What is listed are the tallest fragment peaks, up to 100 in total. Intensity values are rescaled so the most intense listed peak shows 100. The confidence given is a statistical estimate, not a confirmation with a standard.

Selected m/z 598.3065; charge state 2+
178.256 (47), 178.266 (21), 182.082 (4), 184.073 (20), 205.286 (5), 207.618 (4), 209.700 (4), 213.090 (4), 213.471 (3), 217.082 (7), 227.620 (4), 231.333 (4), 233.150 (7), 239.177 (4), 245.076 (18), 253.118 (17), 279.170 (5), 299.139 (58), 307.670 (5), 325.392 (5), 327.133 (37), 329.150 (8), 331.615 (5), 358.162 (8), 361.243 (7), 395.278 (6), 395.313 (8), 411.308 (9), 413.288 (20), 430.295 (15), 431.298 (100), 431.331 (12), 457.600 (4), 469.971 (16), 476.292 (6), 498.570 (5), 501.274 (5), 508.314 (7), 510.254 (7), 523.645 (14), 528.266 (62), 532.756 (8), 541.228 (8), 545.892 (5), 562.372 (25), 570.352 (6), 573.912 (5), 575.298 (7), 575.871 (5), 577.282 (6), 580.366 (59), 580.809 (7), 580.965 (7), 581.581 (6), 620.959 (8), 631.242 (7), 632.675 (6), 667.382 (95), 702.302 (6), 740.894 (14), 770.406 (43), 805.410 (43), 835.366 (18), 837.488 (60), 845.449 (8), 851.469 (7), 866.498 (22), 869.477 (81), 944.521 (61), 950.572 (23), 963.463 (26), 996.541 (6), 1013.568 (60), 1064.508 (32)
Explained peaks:
| m/z | ion |
|---|---|
| 233.150 | y2 |
| 299.139 | a2 |
| 327.133 | b2 |
| 361.243 | y3 |
| 508.314 | y4 |
| 532.756 | b8++ |
| 541.228 | b4 |
| 770.406 | y6 |
| 835.366 | b6 |
| 851.469 | y7-H2O |
| 869.477 | y7 |
| 963.463 | b7 |
| 1064.508 | b8 |
Match: YYVDFFKTL - 0.99
PTMs: none; Formula: C61H82N10O15; Calculated monoisotopic mass: 1194.5961 Da; Error: +2.0 ppm; Matched intensity: 24%; Bonds covered: 7 of 8; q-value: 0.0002; Protein match: Transmembrane protein 128 (TMEM128, Q5BJH2)
Likely interfering peptide: DEIGLPKIFY (2+), giving y1 182.082, b2 245.076, y2 329.150, b3 358.162, b5 528.266, y5 667.382, y7 837.488, b8 866.498, y8 950.572, b9 1013.568

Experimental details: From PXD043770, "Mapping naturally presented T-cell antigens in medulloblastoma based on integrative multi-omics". The specimen is from Homo sapiens. Sample conditions: material: brain tumor tissue; clinical group: medulloblastoma; extract: HLA class I immunoprecipitation (W6/32). Sample preparation did not include digestion with a protease. These are CID spectra acquired on Orbitrap Fusion Lumos.